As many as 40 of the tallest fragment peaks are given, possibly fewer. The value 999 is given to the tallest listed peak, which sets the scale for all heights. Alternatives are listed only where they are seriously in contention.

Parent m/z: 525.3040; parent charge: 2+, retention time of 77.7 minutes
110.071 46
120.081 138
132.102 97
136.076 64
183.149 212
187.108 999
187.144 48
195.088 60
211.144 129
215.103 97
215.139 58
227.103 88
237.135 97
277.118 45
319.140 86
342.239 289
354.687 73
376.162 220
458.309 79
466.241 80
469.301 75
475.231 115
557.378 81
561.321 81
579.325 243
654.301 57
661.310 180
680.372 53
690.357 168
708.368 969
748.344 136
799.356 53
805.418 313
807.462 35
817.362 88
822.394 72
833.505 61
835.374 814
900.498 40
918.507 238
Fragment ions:
110.07 → imm H
132.10 → y1
237.14 → b2
342.24 → y3
354.69 → b6²⁺
466.24 → b4
561.32 → b5-H2O
579.33 → b5
680.37 → a6
690.36 → b6-H2O
708.37 → b6
805.42 → b7
900.50 → b8-H2O
918.51 → b8
Best candidate: VHTQLEPLL [99%]
Mods: none; Explained intensity: 41%; Source protein: Importin-9 (IPO9, Q96P70); Location: 813-821; Neutral mass: 1048.593 Da; Order not shown by the fragments: V1-H2, T3-Q4
Another precursor seems to contribute: DVSSWVGHY [z=2] - b2 215.10, y2 319.14, y3 376.16, y4 475.23, y5 661.31, y6 748.34, y7 835.37

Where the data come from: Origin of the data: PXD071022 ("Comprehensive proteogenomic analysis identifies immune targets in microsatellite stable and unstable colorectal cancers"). Source species: Homo sapiens. Conditions of this sample: material: primary tumor tissue (colon); clinical group: colorectal adenocarcinoma; extract: HLA class I peptides (W6/32 immunoprecipitation). Protease: none. Instrument: Orbitrap Ascend.